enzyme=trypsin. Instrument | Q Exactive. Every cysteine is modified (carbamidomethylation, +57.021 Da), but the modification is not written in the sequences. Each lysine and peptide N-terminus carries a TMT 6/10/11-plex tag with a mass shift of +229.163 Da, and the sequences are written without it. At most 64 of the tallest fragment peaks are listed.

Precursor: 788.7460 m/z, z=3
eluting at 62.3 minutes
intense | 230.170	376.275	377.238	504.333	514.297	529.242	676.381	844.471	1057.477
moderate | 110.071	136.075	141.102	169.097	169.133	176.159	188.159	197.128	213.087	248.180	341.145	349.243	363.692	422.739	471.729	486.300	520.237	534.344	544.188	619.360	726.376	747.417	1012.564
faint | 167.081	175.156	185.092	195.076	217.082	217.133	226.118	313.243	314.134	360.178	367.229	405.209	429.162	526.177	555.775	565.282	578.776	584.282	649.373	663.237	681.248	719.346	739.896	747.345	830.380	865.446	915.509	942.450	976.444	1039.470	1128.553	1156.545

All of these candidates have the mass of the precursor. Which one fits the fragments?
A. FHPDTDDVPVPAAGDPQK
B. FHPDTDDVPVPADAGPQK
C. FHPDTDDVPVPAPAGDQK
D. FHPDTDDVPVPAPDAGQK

FHPDTDDVPVPAPAGDQK, labeled C.

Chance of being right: 0.99
Identified fragments: imm(H) 110.071, int PA-CO 141.102, int PA 169.097, int VP-CO 169.133, int PD-CO 185.092, int VP 197.128, int PD 213.087, int DT 217.082, int PAG 226.118, tag ion 230.170, int PDT 314.134, int PAGD 341.145, a1 349.243, b4^2+ 363.692, y1 376.275, b1 377.238, b5-H2O^2+ 405.209, y6^2+ 422.739, int PDTD 429.162, b6^2+ 471.729, a2 486.300, y2 504.333, b2 514.297, b7-H2O^2+ 520.237, b7^2+ 529.242, int PDTDD 544.188, b8^2+ 578.776, y3 619.360, y4 676.381, b4 726.376, y5 747.417, y6 844.471, y7 915.509, b6 942.450, y8 1012.564, b7-H2O 1039.470, b7 1057.477, a8 1128.553, b8 1156.545